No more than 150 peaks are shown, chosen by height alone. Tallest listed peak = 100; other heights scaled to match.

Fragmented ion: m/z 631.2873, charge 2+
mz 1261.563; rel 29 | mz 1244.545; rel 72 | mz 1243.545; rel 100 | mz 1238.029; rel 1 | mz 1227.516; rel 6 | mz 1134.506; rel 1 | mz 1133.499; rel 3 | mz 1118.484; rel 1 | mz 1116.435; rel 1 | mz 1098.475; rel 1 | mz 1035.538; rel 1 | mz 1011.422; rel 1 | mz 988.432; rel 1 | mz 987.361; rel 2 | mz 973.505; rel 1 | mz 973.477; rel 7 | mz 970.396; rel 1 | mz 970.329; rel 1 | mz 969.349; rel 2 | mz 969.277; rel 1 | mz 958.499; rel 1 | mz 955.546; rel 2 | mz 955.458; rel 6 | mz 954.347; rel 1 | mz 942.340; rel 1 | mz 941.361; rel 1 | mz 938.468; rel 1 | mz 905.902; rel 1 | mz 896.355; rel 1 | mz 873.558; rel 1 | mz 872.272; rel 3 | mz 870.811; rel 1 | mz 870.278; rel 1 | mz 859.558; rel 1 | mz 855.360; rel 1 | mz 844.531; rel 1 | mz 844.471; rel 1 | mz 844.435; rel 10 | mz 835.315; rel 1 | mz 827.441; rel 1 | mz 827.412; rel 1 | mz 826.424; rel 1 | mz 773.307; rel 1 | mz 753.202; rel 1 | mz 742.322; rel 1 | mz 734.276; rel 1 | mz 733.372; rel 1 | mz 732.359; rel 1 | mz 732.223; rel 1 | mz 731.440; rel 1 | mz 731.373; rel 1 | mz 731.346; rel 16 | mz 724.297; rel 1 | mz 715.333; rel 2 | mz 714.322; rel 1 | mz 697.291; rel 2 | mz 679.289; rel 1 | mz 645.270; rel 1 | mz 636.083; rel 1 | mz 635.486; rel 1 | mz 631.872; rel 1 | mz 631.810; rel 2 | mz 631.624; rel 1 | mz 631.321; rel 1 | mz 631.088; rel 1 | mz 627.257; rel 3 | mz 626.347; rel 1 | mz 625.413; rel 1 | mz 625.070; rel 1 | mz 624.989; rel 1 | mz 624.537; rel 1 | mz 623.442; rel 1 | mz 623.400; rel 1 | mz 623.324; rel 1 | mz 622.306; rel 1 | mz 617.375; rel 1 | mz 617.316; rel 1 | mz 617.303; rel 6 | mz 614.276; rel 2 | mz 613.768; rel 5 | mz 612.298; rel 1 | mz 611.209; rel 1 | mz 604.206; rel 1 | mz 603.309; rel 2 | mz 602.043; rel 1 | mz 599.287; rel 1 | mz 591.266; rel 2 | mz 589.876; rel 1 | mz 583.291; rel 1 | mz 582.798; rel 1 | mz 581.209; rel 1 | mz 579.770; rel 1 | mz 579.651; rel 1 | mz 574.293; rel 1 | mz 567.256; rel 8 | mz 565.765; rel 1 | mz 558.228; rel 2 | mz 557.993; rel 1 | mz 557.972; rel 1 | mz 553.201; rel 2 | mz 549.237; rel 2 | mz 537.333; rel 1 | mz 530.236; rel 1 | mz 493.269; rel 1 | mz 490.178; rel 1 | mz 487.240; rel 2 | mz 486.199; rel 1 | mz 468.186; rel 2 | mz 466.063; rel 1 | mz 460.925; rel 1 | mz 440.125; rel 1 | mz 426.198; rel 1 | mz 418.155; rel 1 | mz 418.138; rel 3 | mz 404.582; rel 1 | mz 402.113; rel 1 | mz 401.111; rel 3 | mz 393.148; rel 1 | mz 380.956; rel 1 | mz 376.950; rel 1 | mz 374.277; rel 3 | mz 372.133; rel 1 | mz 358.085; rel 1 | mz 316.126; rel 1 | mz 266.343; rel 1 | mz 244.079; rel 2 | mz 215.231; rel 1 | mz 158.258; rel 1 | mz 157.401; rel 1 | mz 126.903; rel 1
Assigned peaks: 374.277 -> y3, 617.303 -> y4, 731.346 -> y5, 844.435 -> y6, 973.477 -> y7, 487.240 -> y7^2+, 1133.499 -> y8, 567.256 -> y8^2+, 418.138 -> b3, 645.270 -> b5, 987.361 -> b7, 558.228 -> b8^2+, 714.322 -> y5-NH3, 827.412 -> y6-NH3, 955.458 -> y7-H2O, 401.111 -> b3-NH3, 627.257 -> b5-H2O, 870.278 -> b6-H2O, 969.349 -> b7-H2O, 970.329 -> b7-NH3, 1261.563 -> p, 402.113 -> b3-NH3 iso1, 1134.506 -> y8 iso1
Top candidate: QC[+57.0215]EINY[+79.9663]VKK
Estimated confidence: almost certain, 99%
Chemical formula: C51H85N14O19PS | Theoretical neutral mass: 1260.5574 Da | Bond coverage: 8 of 8 | Protein match: Protein FRG1 (FRG1, Q14331) | Position in protein: 204-212 | Protein's organism: Homo sapiens | Measured neutral mass: 1260.560 Da | Stretches of unproven order: none

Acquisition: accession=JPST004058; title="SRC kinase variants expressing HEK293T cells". In terms of species, the sample is from Homo sapiens. Experimental condition: strain: HEK293T; material: cell lysate; extract: TiO2 phosphopeptide enrichment. Digestion protease: trypsin.